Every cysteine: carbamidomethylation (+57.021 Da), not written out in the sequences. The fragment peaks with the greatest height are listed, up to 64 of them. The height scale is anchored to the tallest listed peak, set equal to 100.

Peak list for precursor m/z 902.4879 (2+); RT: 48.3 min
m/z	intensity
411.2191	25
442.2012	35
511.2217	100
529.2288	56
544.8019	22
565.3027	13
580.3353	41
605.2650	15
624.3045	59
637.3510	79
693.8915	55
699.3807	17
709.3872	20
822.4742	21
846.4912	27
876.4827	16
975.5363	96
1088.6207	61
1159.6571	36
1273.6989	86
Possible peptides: {"FVW[Trp->Kynurenin]KPLAEIANLAAQE": "35%"}
Precursor neutral mass: 1802.961 Da
Peak assignments: 846.4912: b(7), 975.5363: b(8), 1088.6207: b(9), 544.8019: b(9) 2+, 1159.6571: b(10), 580.3353: b(10) 2+, 1273.6989: b(11), 637.3510: b(11) 2+, 693.8915: b(12) 2+

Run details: The sample originates from Arabidopsis thaliana. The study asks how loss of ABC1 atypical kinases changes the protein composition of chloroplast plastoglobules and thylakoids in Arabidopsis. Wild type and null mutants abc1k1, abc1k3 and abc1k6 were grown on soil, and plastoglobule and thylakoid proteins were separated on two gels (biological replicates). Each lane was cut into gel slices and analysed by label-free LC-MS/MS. The sample: strain: Col-0; time: 2.5 weeks growth; medium: soil, 16 hour photoperiod. The proteins underwent trypsin digestion. Measurements were performed with Q Exactive as the instrument.